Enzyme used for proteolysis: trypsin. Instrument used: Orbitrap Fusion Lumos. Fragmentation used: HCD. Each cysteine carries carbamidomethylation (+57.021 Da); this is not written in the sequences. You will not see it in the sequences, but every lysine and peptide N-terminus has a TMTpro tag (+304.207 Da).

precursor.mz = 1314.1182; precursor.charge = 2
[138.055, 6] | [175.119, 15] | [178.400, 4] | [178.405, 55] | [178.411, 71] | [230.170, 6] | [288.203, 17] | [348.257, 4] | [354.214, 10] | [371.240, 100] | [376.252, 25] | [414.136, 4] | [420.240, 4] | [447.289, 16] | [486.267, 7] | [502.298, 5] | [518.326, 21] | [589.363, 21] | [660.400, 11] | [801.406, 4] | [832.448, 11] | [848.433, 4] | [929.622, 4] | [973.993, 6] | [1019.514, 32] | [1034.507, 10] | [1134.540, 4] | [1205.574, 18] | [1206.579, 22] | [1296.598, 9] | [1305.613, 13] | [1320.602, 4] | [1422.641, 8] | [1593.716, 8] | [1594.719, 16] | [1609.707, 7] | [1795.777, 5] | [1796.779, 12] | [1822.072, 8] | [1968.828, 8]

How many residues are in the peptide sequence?
Residue count: 23.

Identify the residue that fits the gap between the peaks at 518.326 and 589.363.
Peak-to-peak difference 71.037; matches alanine (A), residue mass 71.037.

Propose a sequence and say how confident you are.
* AAAAAGDSDSWDADAFSVEDPVR: 99%

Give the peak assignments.
175.119 = y1, 348.257 = a1, 354.214 = y3-NH3, 371.240 = y3, 376.252 = b1, 447.289 = b2, 486.267 = y4, 518.326 = b3, 589.363 = b4, 660.400 = b5, 801.406 = y7, 832.448 = b7, 1019.514 = y9, 1034.507 = b9, 1134.540 = y10, 1205.574 = y11, 1206.579 = y11 isotope, 1320.602 = y12, 1422.641 = b12, 1593.716 = y14, 1795.777 = y16

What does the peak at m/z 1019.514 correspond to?
The signal at m/z 1019.514 is annotated y9: the last 9 residues (AFSVEDPVR), charge 1+.

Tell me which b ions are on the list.
b1, b2, b3, b4, b5, b7, b9 and b12.

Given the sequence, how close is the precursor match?
Using the theoretical m/z of 1314.1127, one obtains an error of +4.2 ppm.